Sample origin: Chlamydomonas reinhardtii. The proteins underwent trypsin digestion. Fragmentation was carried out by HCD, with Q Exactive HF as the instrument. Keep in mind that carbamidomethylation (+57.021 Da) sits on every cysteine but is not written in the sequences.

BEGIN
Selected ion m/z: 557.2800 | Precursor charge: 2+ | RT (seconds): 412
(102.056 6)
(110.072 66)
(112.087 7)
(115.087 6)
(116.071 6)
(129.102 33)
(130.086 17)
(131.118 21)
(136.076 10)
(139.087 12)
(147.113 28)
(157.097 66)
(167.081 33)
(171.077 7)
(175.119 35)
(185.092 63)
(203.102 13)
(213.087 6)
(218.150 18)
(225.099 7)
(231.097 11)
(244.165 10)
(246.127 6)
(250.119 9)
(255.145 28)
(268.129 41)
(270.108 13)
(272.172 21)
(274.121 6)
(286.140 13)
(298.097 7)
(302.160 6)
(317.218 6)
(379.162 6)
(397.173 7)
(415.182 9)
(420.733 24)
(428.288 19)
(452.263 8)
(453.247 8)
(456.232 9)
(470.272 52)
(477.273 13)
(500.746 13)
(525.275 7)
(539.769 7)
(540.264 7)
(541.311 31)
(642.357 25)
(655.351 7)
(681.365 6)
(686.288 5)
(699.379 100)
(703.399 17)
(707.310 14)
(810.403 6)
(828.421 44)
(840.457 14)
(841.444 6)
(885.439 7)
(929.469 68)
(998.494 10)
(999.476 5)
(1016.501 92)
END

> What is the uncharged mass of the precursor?
Multiplying (m/z − 1.00728) by 2 gives a neutral mass of 1112.545 Da.

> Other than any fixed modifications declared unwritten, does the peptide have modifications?
The answer is no.

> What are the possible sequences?
1. PSTEGTAPTPR - firm, 99%

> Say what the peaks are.
102.056 immonium E, 112.087 immonium R-NH3, 157.097 a(2), 167.081 b(2)-H2O, 175.119 y(1), 185.092 b(2), 203.102 internal TE-CO, 213.087 internal TE-H2O, 231.097 internal TE, 255.145 y(2)-NH3, 268.129 b(3)-H2O, 272.172 y(2), 286.140 b(3), 397.173 b(4)-H2O, 415.182 b(4), 452.263 y(4)-H2O, 453.247 y(4)-NH3, 456.232 y(9)-H2O++, 470.272 y(4), 541.311 y(5), 642.357 y(6), 681.365 y(7)-H2O, 699.379 y(7), 828.421 y(8), 929.469 y(9), 998.494 y(10)-H2O, 999.476 y(10)-NH3, 1016.501 y(10)

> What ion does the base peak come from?
Peak m/z 699.379 -> y(7): the last 7 residues (GTAPTPR), charge 1+.

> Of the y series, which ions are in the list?
y1, y2, y4, y5, y6, y7, y8, y9 and y10.